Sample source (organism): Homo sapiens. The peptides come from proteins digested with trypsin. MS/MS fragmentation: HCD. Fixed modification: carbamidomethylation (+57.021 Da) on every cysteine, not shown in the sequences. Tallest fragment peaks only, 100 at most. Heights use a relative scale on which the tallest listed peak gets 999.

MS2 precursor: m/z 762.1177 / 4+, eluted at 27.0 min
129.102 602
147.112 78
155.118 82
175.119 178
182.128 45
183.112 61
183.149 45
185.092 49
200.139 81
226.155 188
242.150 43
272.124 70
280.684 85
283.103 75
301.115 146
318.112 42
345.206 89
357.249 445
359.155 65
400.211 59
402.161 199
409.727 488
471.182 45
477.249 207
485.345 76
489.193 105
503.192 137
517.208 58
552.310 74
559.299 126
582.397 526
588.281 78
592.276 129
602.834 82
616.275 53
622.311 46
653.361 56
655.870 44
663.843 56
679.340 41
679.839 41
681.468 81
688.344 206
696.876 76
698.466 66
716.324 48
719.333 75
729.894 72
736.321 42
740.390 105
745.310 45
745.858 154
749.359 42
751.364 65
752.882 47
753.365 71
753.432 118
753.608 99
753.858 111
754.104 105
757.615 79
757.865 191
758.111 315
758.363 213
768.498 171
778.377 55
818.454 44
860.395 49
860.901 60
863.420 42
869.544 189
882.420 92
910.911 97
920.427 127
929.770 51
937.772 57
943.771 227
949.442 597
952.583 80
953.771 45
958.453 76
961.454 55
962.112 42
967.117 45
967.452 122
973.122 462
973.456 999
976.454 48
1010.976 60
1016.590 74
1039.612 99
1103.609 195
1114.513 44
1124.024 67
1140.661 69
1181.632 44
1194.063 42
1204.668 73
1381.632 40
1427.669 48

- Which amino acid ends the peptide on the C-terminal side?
  R (arginine).

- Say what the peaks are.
  y_1+ +R	175.119
y_4++ +TKR	280.684
y_5++ +E	345.206
y_6+ +E	818.454
y_6++	409.727
y_9++ +ALD	559.299
y_11++ +EE	688.344
y_12++ +D	745.858
y_14++ +ND	860.395
y_15++ +T	910.911
y_17++ +TV	1010.976
y_19++ +PE	1124.024
y_22+++ +NAR	863.420
y_23+++ +G	882.420
y_24+++ +N	920.427
y_25+++ +S	949.442
y_26+++ +A	973.122
b_2+ +KA	200.139
b_8++	400.211
b_13++	663.843
b_15++ +ND	778.377
b_21++	1114.513
y_11-H2O++	679.340
b_2-H2O+	182.128
b_2-NH3+	183.112
b_26-NH3++	1427.669
parent-H2O++++	757.615
parent-NH3++++	757.865
y_11-H2O++ 13C	679.839
parent-NH3++++ 13C	758.111
parent-NH3++++ 13C2	758.363
y_14++ 13C	860.901
y_26+++ 13C	973.456

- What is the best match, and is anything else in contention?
  KASNGNARPETVTNDDEEALDEETKRR (99%)

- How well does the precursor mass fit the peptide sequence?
  The mass error is +0.7 ppm, as the calculated m/z is 762.1172.

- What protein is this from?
  RNA-binding protein 25 (RBM25, P49756), residues 177 to 203.